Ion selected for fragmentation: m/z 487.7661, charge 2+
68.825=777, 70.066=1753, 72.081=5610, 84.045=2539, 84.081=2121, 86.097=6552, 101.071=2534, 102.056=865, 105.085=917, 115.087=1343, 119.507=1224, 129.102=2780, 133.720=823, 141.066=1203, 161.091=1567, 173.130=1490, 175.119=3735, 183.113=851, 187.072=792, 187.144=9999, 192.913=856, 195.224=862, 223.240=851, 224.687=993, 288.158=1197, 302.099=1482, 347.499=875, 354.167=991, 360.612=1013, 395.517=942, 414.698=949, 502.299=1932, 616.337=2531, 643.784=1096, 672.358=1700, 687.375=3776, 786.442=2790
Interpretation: STVANEVVR, probability 99%
Elemental formula: C40H71N13O15
Theoretical neutral mass: 973.5193 Da
Mass error: -1.7 ppm
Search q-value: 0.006
Precursor neutral mass: 973.518 Da
Labelled peaks: y1+ 175.119 | y4+ 502.299 | y5+ 616.337 | y6+ 687.375 | y7+ 786.442 | b3+ 288.158 | a2+ 161.091 | immonium V 72.081 | immonium E-H2O 84.045 | immonium E 102.056

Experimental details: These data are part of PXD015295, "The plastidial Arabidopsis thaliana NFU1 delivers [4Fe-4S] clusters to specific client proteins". This sample is of Arabidopsis thaliana origin. Sample conditions: material: seedlings; time: 14 days; extract: anti-GFP co-immunoprecipitate. Digest: trypsin. The peptides were measured on Q Exactive. Fragment peaks have been charge-reduced to 1+ wherever their charge could be determined.